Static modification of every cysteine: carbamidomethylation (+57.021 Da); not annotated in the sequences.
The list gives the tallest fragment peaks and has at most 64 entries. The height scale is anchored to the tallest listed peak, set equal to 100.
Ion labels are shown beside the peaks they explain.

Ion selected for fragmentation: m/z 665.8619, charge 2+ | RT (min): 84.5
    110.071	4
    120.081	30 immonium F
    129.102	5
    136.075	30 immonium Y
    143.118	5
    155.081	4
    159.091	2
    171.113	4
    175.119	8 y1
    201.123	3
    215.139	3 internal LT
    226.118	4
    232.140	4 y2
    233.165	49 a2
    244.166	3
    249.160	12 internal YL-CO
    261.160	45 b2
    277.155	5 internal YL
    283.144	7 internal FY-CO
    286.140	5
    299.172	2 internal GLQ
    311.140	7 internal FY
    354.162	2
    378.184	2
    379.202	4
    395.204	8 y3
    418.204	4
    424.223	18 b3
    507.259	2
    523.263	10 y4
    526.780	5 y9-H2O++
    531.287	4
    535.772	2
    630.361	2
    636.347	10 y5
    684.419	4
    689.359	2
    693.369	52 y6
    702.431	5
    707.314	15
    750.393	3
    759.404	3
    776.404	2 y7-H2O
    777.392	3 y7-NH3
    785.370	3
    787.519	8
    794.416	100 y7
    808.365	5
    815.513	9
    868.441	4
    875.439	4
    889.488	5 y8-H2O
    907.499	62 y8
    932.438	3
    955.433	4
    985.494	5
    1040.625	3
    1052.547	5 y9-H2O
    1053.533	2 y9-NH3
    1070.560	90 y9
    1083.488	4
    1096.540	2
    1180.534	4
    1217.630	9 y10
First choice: LFYLTGLQYGR
Confidence in the match: 0.99
Backbone bonds with an ion: 10 of 10; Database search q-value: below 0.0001; From protein: AARP2CN (NUC121) domain-containing protein (TGME49_313830, A0A125YYP7); Residues: 221-231; Measured neutral mass: 1329.709 Da
Likely also present: AVEGLNYYTPEEVIAGDR, 3+, precursor 665.99. Ions: b2 171.113, y4 418.204, y5 531.287, y6 630.361, y7 759.404, y9 985.494

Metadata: Sample source (organism): Toxoplasma gondii ME49. Sample details: strain: ME49; extract: in-gel tryptic digest. Digest: trypsin. Instrument for these spectra: Orbitrap Eclipse.